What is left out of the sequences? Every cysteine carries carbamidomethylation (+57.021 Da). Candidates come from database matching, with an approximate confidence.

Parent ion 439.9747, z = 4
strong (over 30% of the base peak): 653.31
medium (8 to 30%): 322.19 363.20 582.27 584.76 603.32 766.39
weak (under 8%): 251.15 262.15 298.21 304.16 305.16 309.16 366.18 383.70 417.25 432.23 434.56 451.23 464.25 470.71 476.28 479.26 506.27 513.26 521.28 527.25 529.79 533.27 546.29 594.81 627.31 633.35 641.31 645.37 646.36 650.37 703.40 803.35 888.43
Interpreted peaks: 262.15 y_2, 363.20 y_3, 476.28 y_4, 703.40 y_7, 464.25 y_9++, 366.18 b_3, 479.26 b_4, 584.76 b_11++, 641.31 b_12++
Likeliest peptide: DIHLMGYSHGGLITSR (very strong, 99%)
Monoisotopic mass: 1755.8726 Da | Precursor mass error: -1.7 ppm | Explained intensity: 17% | Cleavages seen: 8 of 15 | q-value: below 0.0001 | Species: Myxococcus xanthus | Precursor neutral mass: 1755.870 Da | Residues the ladder does not order: D1-H3, M5-Y7, S8-H9, S15-R16

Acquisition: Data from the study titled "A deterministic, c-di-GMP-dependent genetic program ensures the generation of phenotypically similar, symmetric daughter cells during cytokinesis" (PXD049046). Species sampled: Myxococcus xanthus. Conditions of this sample: material: cells; treatment: biotin 100 µM and cephalexin 35 µg/ml; time: 4 h; medium: 1% CTT liquid medium; extract: streptavidin enrichment of biotinylated proteins, on-bead tryptic digest. Digestion protease: trypsin. Spectra from Orbitrap Exploris 480, fragmentation method HCD.